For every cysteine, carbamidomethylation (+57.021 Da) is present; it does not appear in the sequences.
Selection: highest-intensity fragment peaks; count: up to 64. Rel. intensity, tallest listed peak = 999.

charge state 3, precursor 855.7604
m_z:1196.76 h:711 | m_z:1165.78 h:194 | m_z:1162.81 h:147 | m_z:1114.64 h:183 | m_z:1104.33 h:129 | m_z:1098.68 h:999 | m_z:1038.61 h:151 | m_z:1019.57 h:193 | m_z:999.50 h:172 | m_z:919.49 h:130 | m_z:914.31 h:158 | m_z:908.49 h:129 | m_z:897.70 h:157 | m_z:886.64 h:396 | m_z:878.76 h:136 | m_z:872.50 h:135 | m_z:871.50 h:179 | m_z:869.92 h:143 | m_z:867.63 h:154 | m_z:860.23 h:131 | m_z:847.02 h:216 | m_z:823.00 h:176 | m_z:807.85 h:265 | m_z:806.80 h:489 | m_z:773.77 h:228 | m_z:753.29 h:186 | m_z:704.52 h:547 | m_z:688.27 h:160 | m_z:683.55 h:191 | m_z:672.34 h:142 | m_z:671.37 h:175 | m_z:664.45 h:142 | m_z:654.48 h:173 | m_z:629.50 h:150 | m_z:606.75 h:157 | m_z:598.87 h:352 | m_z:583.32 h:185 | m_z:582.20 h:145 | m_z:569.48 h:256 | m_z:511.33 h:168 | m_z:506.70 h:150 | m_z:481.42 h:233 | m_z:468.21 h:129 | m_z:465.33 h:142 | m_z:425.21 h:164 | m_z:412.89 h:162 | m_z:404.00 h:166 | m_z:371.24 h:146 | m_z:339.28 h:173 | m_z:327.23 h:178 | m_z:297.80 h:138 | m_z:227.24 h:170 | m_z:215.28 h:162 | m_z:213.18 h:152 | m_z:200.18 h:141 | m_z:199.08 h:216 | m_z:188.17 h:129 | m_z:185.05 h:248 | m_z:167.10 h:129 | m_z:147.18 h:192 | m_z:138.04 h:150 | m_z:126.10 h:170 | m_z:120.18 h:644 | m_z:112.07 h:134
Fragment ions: 147.18 y1 +K, 704.52 y6, 871.50 y7 +S(+79.97), 1196.76 y10 +PDI, 598.87 y10^2, 185.05 b2 +LA, 371.24 b4 +AD, 468.21 b5 +P, 654.48 b7 +SV, 867.63 b9 +VN, 1165.78 b12 +LGQ, 583.32 b12^2, 886.64 y8-H3PO4, 1019.57 b11-H2O or b20-H2O^2, 120.18 immonium F
Proposed peptide: LAADPSVVNLGQGFPDIS(+79.97)PPTYVK
Certainty: confident, 98%
Other candidates: none in contention
PTMs: phosphorylation on S18 | Elemental formula: C114H178N27O38P | Precursor error: +1.2 ppm | Intensity explained: 33% | Protein's organism: Homo sapiens | Neutral mass: 2564.259 Da

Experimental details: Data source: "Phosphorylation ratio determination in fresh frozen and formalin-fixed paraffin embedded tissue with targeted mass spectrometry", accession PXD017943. Biological source: Homo sapiens. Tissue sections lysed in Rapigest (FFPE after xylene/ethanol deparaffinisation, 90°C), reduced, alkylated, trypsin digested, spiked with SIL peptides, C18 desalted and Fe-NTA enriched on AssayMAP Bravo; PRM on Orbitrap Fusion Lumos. Recorded for this sample: material: fresh frozen brain tissue; clinical group: glioblastoma multiforme. Tandem mass spectra were obtained on Orbitrap Fusion Lumos. Fragments were measured at unit resolution, so match them within 0.5 m/z.